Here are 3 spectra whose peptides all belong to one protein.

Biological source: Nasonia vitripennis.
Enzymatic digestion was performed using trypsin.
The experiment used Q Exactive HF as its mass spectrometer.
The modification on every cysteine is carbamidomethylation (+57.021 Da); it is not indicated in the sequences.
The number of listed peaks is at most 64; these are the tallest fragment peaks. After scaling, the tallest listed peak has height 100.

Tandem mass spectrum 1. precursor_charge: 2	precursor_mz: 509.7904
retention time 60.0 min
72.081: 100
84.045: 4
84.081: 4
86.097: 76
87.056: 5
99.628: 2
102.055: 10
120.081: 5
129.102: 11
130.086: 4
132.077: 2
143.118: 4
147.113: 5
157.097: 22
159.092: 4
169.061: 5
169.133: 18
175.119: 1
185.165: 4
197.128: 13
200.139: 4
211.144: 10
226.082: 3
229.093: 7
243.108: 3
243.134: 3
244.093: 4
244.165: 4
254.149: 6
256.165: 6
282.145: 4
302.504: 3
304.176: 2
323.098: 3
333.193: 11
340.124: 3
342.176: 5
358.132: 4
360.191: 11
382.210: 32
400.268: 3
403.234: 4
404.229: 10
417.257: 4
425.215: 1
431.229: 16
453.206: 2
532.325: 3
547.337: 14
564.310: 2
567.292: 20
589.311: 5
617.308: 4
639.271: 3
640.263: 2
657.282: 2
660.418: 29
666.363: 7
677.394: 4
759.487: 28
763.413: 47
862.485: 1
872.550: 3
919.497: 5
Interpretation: VGVPVYAWK (prob. 0.99)
Interpreted peaks: 72.08 imm V, 84.08 imm K-NH3, 129.10 a2, 130.09 y1-NH3, 147.11 y1, 157.10 b2, 159.09 imm W, 169.13 VP-CO internal, 197.13 VP internal, 254.15 GVP internal, 256.17 b3, 333.19 y2, 360.19 PVY internal, 382.21 y6++, 404.23 y3, 431.23 PVYA internal, 567.29 y4, 617.31 PVYAW internal, 666.36 y5, 763.41 y6, 862.49 y7, 919.50 y8

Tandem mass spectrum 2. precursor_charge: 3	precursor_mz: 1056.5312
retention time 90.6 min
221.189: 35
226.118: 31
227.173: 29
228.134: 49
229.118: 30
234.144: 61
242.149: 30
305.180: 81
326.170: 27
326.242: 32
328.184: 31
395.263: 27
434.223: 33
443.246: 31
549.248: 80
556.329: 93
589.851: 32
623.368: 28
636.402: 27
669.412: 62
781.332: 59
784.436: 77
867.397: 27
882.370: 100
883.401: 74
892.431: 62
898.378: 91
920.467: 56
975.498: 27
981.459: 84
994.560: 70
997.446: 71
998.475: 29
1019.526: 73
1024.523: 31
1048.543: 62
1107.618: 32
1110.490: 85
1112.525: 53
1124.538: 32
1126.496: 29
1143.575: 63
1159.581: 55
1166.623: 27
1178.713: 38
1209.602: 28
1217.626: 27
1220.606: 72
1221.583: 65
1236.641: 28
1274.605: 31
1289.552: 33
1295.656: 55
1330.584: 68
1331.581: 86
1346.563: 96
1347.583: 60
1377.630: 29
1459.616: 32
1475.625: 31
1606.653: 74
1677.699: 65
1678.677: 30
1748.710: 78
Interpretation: VLITEIDPIIALQAAMEGYEVTTM[Oxidation]DEASK (prob. 0.90) or VLITEIDPIIALQAAM[Oxidation]EGYEVTTMDEASK (prob. 0.10)
Interpreted peaks for the first candidate: 234.14 y2, 305.18 y3, 326.17 IDP internal, 326.24 b3, 395.26 PIIA internal, 434.22 y4, 549.25 y5, 556.33 b5, 636.40 PIIALQ internal, 669.41 b6, 784.44 b7, 898.38 y8, 994.56 b9, 997.45 y9, 1126.50 y10, 1178.71 b11, 1289.55 y11, 1346.56 y12, 1475.63 y13, 1606.65 y14, 1677.70 y15, 1748.71 y16

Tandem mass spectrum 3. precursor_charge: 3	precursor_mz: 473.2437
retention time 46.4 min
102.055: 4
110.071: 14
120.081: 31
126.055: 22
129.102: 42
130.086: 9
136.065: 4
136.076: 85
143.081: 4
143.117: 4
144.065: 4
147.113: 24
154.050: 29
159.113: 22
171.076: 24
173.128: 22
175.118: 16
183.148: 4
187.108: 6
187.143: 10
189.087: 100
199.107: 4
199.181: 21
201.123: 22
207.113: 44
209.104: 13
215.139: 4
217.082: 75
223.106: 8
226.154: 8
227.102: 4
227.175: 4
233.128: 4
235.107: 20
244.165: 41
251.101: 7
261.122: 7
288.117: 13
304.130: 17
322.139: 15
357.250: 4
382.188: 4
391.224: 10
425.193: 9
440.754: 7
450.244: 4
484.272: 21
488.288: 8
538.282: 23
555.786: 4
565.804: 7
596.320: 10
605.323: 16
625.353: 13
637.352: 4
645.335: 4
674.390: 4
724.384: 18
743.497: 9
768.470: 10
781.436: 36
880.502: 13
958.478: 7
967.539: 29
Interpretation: SEAYSVGVHMLPK (prob. 0.99)
Interpreted peaks: 102.06 imm E, 110.07 imm H, 129.10 y1-H2O, 130.09 y1-NH3, 136.08 imm Y, 147.11 y1, 159.11 SV-CO internal, 187.11 SV internal, 189.09 a2, 207.11 AY-CO internal, 217.08 b2, 223.11 YS-CO internal, 226.15 y2-H2O, 235.11 AY internal, 244.17 y2, 251.10 YS internal, 288.12 b3, 304.13 AYS-H2O internal, 322.14 AYS internal, 357.25 y3, 382.19 HML internal, 391.22 y7++, 425.19 GVHM internal, 440.75 y8++, 484.27 y9++, 488.29 y4, 565.80 y10++, 625.35 y5, 781.44 y7, 880.50 y8, 967.54 y9

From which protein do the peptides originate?
Adenosylhomocysteinase (A0A7M6UV94).

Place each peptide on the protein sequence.
VGVPVYAWK (95-103), VLITEIDPIIALQAAMEGYEVTTMDEASK (240-268), SEAYSVGVHMLPK (377-389).

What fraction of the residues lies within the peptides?
51 of 433 amino acid residues (12%).